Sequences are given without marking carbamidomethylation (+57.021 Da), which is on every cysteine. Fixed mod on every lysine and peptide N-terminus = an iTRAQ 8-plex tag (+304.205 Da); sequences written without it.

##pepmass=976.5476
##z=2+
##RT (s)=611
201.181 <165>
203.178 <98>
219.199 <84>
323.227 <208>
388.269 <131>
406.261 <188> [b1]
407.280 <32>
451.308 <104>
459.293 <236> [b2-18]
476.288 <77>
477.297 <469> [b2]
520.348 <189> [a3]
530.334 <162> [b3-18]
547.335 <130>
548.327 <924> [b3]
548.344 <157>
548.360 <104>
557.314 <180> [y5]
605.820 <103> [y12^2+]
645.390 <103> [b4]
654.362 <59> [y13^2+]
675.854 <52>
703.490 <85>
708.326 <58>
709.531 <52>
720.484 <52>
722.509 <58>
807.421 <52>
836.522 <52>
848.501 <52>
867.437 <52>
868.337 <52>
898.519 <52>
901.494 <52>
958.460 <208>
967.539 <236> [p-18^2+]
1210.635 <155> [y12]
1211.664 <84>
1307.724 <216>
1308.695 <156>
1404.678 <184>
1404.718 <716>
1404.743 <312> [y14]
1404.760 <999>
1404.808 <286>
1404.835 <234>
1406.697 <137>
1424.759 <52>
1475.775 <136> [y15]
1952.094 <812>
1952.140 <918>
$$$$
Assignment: TAAPPPPSTLSAPSTPR
Confidence in the match: 90%
Modifications: only the fixed ones; Chemical formula: C79[13C]7H142N23[15N]O27; Precursor error: +6.4 ppm; Explained intensity: 33%; From protein: H15 domain-containing protein (Ahy_B07g087619, A0A444YCK3); Protein positions: 129-145; Neutral mass: 1951.081 Da; Order not fixed by the main ion series: P6-A12, P13-R17

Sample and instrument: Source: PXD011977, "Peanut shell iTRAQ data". Biological source: Arachis hypogaea. Experimental condition: run type: fraction series; material: shell; extract: high-pH reversed-phase peptide fraction; itraq channels: mixed treatment conditions. The protein sample was treated with trypsin for digestion. MS instrument: TripleTOF 5600.